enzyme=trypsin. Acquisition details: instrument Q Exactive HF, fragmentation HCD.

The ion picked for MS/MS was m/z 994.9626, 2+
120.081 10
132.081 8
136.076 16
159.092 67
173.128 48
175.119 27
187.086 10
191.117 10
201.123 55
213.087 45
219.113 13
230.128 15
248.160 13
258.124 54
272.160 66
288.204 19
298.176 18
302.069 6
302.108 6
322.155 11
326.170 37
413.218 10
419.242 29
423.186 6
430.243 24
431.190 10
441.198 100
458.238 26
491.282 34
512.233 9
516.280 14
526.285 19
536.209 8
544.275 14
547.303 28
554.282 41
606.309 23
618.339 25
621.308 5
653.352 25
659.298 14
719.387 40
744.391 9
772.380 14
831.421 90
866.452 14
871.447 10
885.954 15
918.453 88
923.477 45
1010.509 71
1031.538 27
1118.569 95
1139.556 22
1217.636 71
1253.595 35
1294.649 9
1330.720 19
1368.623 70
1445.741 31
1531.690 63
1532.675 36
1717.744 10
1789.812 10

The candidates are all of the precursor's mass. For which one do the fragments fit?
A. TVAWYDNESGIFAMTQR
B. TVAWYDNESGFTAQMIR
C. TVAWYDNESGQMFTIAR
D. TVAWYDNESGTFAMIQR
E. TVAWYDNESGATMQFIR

B; TVAWYDNESGFTAQMIR.

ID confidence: 99%
Fragment assignments: immonium F 120.08 | immonium Y 136.08 | immonium W 159.09 | a2 173.13 | y1 175.12 | b2 201.12 | internal-AW-CO 230.13 | internal-AW 258.12 | b3 272.16 | y2 288.20 | y3 419.24 | a4 430.24 | b4 458.24 | y4 547.30 | y5 618.34 | b5 621.31 | y6 719.39 | y7 866.45 | y8 923.48 | y9 1010.51 | y10 1139.56 | y11 1253.60 | y12 1368.62 | y13 1531.69